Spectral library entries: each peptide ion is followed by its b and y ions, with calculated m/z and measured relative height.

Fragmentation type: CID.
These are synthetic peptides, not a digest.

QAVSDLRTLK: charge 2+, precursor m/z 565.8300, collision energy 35
630.430, 999 = y(5)
832.489, 772 = y(7)
931.557, 560 = y(8)
492.777, 513 = b(9)++
466.282, 355 = y(8)++
501.230, 270 = b(5)
501.801, 270 = y(9)++
984.547, 259 = b(9)
299.171, 232 = b(3)
745.457, 205 = y(6)
416.748, 192 = y(7)++
517.346, 146 = y(4)
200.103, 108 = b(2)
361.245, 91 = y(3)
1002.594, 89 = y(9)
770.416, 56 = b(7)
315.719, 56 = y(5)++
871.463, 44 = b(8)
260.197, 34 = y(2)
436.235, 30 = b(8)++
373.232, 30 = y(6)++
386.203, 28 = b(4)
385.711, 20 = b(7)++
614.314, 18 = b(6)

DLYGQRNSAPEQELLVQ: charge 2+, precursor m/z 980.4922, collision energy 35
907.458, 999 = b(16)++
1005.475, 530 = b(9)
955.509, 436 = y(8)
857.923, 355 = b(15)++
922.979, 289 = y(16)++
858.457, 241 = y(7)
801.381, 204 = b(14)++
784.905, 120 = y(14)++
934.438, 98 = b(8)
1714.839, 95 = b(15)
866.437, 89 = y(15)++
847.406, 76 = b(7)
1601.755, 65 = b(14)
1359.629, 58 = b(12)
744.839, 56 = b(13)++
1231.570, 52 = b(11)
733.363, 50 = b(6)
1488.671, 48 = b(13)
1026.547, 47 = y(9)
1113.579, 45 = y(10)
1383.723, 44 = y(12)
1227.622, 33 = y(11)
729.414, 31 = y(6)
756.394, 30 = y(13)++
680.318, 27 = b(12)++
472.313, 26 = y(4)
692.365, 25 = y(12)++
1568.803, 25 = y(14)
1102.528, 24 = b(10)
601.356, 24 = y(5)
359.229, 20 = y(3)
1813.908, 18 = b(16)
616.289, 14 = b(11)++
503.241, 13 = b(9)++
577.262, 11 = b(5)
1511.781, 7 = y(13)
392.182, 6 = b(3)
449.203, 5 = b(4)
1731.866, 3 = y(15)

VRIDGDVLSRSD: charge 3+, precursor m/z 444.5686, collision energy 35
464.210, 999 = y(4)
577.294, 620 = y(5)
289.151, 591 = y(5)++
755.405, 495 = b(7)
434.748, 486 = b(8)++
378.206, 485 = b(7)++
656.336, 315 = b(6)
377.178, 113 = y(3)
556.315, 111 = b(10)++
478.264, 104 = b(9)++
599.831, 102 = b(11)++
369.261, 100 = b(3)
338.685, 85 = y(6)++
328.672, 60 = b(6)++
484.288, 41 = b(4)
221.077, 34 = y(2)
185.134, 29 = b(3)++
424.709, 12 = y(8)++
616.815, 11 = y(11)++
676.362, 9 = y(6)
538.765, 8 = y(10)++
541.309, 8 = b(5)
232.609, 7 = y(4)++
396.198, 6 = y(7)++
868.489, 5 = b(8)
256.177, 5 = b(2)
134.045, 5 = y(1)
242.648, 3 = b(4)++
271.158, 2 = b(5)++
482.223, 1 = y(9)++
189.093, 1 = y(3)++

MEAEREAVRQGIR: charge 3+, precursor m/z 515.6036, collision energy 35
400.248, 999 = y(7)++
685.846, 450 = b(12)++
746.314, 331 = b(6)
629.304, 263 = b(11)++
629.384, 263 = y(5)
473.283, 205 = y(4)
536.764, 183 = b(9)++
175.119, 144 = y(1)
261.090, 140 = b(2)
542.820, 114 = y(9)++
642.860, 101 = y(11)++
464.770, 84 = y(8)++
345.224, 78 = y(3)
617.271, 60 = b(5)
315.196, 53 = y(5)++
707.381, 51 = y(12)++
332.127, 41 = b(3)
817.351, 41 = b(7)
600.793, 39 = b(10)++
409.179, 29 = b(7)++
458.713, 28 = b(8)++
916.419, 25 = b(8)
461.170, 21 = b(4)
364.730, 21 = y(6)++
607.342, 20 = y(10)++
288.203, 20 = y(2)
799.490, 8 = y(7)
237.145, 6 = y(4)++
1257.600, 6 = b(11)
173.116, 5 = y(3)++
728.453, 4 = y(6)
928.532, 2 = y(8)
309.139, 1 = b(5)++

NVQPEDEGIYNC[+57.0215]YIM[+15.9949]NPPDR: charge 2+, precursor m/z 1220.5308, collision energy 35
1049.946, 999 = y(17)++
484.251, 254 = y(4)
1458.614, 240 = y(11)
1113.975, 175 = y(18)++
1956.810, 139 = b(16)
1295.551, 120 = y(10)
745.330, 117 = y(6)
1181.508, 106 = y(9)
1628.720, 100 = y(13)
598.294, 83 = y(5)
1021.477, 65 = y(8)
858.414, 65 = y(7)
982.448, 62 = b(9)
1757.762, 56 = y(14)
1145.511, 49 = b(10)
1695.732, 37 = b(14)
1842.767, 35 = b(15)
1872.789, 27 = y(15)
1419.584, 26 = b(12)
812.342, 25 = b(7)
1582.648, 23 = b(13)
1163.509, 23 = y(19)++
1259.554, 23 = b(11)
1571.698, 19 = y(12)
683.299, 17 = b(6)
869.364, 9 = b(8)
387.199, 9 = y(3)
879.385, 8 = y(14)++
342.177, 6 = b(3)
568.273, 4 = b(5)
1001.419, 3 = y(16)++
786.353, 2 = y(12)++
648.279, 1 = y(10)++

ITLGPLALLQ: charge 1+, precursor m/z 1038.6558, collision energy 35
892.587, 999 = b(9)
779.503, 862 = b(8)
711.440, 307 = y(7)
666.419, 193 = b(7)
925.572, 114 = y(9)
595.381, 53 = b(6)
482.297, 31 = b(5)
824.524, 12 = y(8)
328.223, 10 = b(3)
444.282, 7 = y(4)
654.419, 6 = y(6)
373.245, 4 = y(3)
557.366, 4 = y(5)

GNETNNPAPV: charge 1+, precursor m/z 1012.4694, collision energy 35
798.338, 999 = b(8)
630.248, 299 = b(6)
841.405, 117 = y(8)
895.390, 102 = b(9)
497.272, 92 = y(5)
383.229, 84 = y(4)
712.362, 75 = y(7)
727.301, 72 = b(7)
955.448, 56 = y(9)
611.315, 35 = y(6)
402.162, 26 = b(4)
516.205, 5 = b(5)

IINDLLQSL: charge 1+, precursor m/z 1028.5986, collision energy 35
810.472, 999 = b(7)
897.504, 932 = b(8)
682.413, 771 = b(6)
569.329, 618 = b(5)
456.245, 422 = b(4)
802.430, 91 = y(7)
460.277, 44 = y(4)
341.218, 31 = b(3)
573.361, 27 = y(5)
688.388, 19 = y(6)
347.193, 16 = y(3)

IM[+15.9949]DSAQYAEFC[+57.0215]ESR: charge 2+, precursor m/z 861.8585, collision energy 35
898.372, 999 = y(7)
1061.436, 874 = y(8)
698.293, 796 = y(5)
827.335, 678 = y(6)
551.224, 471 = y(4)
1189.494, 454 = y(9)
1462.590, 429 = y(12)
825.345, 266 = b(7)
1025.424, 262 = b(9)
1172.493, 238 = b(10)
1260.531, 209 = y(10)
662.281, 190 = b(6)
896.382, 186 = b(8)
1347.563, 128 = y(11)
534.223, 114 = b(5)
376.154, 96 = b(3)
391.194, 85 = y(3)
463.186, 70 = b(4)
262.151, 58 = y(2)
1332.524, 51 = b(11)
1461.566, 50 = b(12)
261.127, 37 = b(2)
1548.598, 25 = b(13)
531.221, 15 = y(8)++
731.799, 11 = y(12)++
674.285, 6 = y(11)++
630.769, 4 = y(10)++
595.251, 4 = y(9)++
1609.626, 2 = y(13)

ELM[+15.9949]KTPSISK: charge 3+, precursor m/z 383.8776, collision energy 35
531.314, 999 = y(5)
266.160, 542 = y(5)++
454.250, 359 = y(8)++
518.264, 233 = b(4)
434.261, 228 = y(4)
347.229, 121 = y(3)
316.684, 117 = y(6)++
243.134, 107 = b(2)
358.686, 89 = b(6)++
310.160, 67 = b(5)++
632.361, 53 = y(6)
234.145, 50 = y(2)
510.792, 39 = y(9)++
380.732, 25 = y(7)++
619.312, 25 = b(5)
147.113, 24 = y(1)
502.260, 15 = b(9)++
402.202, 12 = b(7)++
458.744, 11 = b(8)++
174.118, 8 = y(3)++
217.634, 4 = y(4)++
803.397, 2 = b(7)
716.365, 1 = b(6)